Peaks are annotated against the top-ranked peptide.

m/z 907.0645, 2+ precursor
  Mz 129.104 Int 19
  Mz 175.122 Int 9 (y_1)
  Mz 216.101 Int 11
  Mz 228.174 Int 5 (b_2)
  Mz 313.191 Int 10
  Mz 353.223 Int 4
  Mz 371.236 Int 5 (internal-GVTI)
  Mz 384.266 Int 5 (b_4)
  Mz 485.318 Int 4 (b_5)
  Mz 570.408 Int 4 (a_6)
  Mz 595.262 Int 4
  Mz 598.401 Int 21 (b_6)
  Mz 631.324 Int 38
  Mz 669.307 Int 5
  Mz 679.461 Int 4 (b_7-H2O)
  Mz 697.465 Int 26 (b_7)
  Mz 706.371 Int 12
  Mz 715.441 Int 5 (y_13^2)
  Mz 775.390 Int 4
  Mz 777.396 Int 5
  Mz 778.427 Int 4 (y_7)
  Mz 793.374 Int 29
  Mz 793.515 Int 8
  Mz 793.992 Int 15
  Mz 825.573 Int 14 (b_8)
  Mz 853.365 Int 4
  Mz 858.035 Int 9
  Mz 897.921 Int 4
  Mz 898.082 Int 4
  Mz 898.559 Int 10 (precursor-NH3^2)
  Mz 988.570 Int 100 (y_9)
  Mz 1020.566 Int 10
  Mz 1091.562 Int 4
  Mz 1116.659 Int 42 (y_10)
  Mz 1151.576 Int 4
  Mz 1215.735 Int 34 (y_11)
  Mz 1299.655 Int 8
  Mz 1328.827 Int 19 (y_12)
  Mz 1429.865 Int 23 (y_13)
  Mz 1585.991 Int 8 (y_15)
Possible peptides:
- VKGVTIVKPIVYGNVAR (secure, 99%)
PTMs: none
Formula: C84H145N23O21
Explained intensity: 62%
Protein: YEATS domain-containing protein 4 (YEATS4, O95619)
Location: 16-32
Taxon: Homo sapiens
Measured neutral mass: 1812.114 Da
Stretches of unproven order: V1-K2, G3-V4, P9-I10, V11-A16

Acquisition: Sample organism: Homo sapiens. Peptides were produced with trypsin as the protease. Spectra were acquired by HCD fragmentation.